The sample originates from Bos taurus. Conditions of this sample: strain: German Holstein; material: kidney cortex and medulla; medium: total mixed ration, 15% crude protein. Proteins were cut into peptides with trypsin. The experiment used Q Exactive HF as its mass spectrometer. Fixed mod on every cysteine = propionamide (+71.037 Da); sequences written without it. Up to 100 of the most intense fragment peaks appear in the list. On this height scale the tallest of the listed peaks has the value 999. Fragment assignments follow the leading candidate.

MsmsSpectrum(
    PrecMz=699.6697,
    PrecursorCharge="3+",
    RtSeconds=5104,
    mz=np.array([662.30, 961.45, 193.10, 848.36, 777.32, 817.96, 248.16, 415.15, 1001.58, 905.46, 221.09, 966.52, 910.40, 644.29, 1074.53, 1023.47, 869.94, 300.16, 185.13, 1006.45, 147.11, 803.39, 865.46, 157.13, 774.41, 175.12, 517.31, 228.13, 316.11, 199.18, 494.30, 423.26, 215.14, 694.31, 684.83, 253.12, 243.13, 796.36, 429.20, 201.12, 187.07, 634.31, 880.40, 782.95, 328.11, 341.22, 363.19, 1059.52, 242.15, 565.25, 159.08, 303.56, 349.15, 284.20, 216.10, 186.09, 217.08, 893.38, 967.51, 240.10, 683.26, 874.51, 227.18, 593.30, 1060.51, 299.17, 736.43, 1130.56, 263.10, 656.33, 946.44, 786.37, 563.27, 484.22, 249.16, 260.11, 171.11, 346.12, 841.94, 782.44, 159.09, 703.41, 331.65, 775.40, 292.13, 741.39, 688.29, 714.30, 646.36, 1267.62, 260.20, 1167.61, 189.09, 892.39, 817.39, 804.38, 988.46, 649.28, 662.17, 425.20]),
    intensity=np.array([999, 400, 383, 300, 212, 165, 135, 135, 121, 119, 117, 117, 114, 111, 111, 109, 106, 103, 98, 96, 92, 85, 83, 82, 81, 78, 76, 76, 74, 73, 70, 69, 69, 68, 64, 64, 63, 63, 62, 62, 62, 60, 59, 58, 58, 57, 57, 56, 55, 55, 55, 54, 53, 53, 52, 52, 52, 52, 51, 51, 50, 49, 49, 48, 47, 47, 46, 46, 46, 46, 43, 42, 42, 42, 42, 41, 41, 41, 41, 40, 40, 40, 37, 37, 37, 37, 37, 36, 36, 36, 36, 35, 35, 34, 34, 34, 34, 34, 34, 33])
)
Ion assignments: y1 +K at 147.11, y2 +T at 248.16, y3 +D at 363.19, y5 +SD at 565.25, y6 +P at 662.30, y6(2+) at 331.65, y7 +D at 777.32, y8 +A at 848.36, y9 +L at 961.45, y10 +I at 1074.53, b2 +GY at 221.09, b6 at 683.26, b7 +L at 796.36, b8 +N at 910.40, b9 +L at 1023.47, y6-H2O at 644.29, b8-H2O at 892.39, b8-NH3 at 893.38, b9-NH3 at 1006.45, a2 at 193.10, int AL-CO at 157.13, int AL at 185.13, int DT-CO at 189.09, int LI-CO at 199.18, int DT at 217.08, int LI at 227.18, int LN at 228.13, int FD at 263.10, int ALN at 299.17, int DEA at 316.11, int LNL at 341.22, int DPSD at 415.15
Top hit: GYFDEALNLILADPSDDTK, probability 0.99
Modifications: none; Molecular formula: C93H141N21O34; Theoretical neutral mass: 2095.9950 Da; Precursor mass error: -3.7 ppm; Explained intensity: 53%; Bond coverage: 13 of 18; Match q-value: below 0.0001; Species: Bos taurus; Measured neutral mass: 2095.987 Da
Probably co-isolated: ADLEMQIESLTEELAYLK [z=3] - b2 at 187.07, y2 at 260.20, b3 at 300.16, y3 at 423.26, b4 at 429.20, y4 at 494.30, b6 at 688.29, y7 at 865.46, y8 at 966.52